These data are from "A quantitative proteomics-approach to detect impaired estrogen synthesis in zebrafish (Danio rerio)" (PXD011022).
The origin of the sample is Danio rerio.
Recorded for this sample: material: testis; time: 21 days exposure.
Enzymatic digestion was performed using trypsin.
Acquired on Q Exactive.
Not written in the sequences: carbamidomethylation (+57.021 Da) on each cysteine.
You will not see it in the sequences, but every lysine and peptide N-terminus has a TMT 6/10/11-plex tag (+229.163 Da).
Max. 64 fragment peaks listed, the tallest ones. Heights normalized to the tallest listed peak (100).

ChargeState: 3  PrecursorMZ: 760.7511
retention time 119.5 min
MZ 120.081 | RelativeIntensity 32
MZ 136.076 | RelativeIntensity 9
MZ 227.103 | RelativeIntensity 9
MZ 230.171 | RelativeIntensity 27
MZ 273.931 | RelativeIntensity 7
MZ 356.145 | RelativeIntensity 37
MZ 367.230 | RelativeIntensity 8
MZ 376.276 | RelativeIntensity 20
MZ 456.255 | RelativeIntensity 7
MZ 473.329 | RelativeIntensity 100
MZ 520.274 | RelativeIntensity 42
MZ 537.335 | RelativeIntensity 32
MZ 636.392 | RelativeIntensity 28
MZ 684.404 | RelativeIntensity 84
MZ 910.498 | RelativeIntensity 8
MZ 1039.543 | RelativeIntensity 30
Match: HGIFPEEIFTMLYPK
Confidence in the match: firm
Modifications: only the fixed ones
Mass error: -5.0 ppm
Intensity explained: 97%
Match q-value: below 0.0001
Protein's organism: Danio rerio
Residues whose order the peaks leave open: G2-I3, P5-E6, I8-L12
Ion assignments:
MZ 120.081 | RelativeIntensity 32 | id imm. F
MZ 136.076 | RelativeIntensity 9 | id imm. Y
MZ 227.103 | RelativeIntensity 9 | id int(PE)
MZ 230.171 | RelativeIntensity 27 | id cleaved tag
MZ 273.931 | RelativeIntensity 7 | id ?
MZ 356.145 | RelativeIntensity 37 | id int(PEE)
MZ 367.230 | RelativeIntensity 8 | id b_1
MZ 376.276 | RelativeIntensity 20 | id y_1
MZ 456.255 | RelativeIntensity 7 | id ?
MZ 473.329 | RelativeIntensity 100 | id y_2
MZ 520.274 | RelativeIntensity 42 | id b_7²⁺
MZ 537.335 | RelativeIntensity 32 | id b_3
MZ 636.392 | RelativeIntensity 28 | id y_3
MZ 684.404 | RelativeIntensity 84 | id b_4
MZ 910.498 | RelativeIntensity 8 | id b_6
MZ 1039.543 | RelativeIntensity 30 | id b_7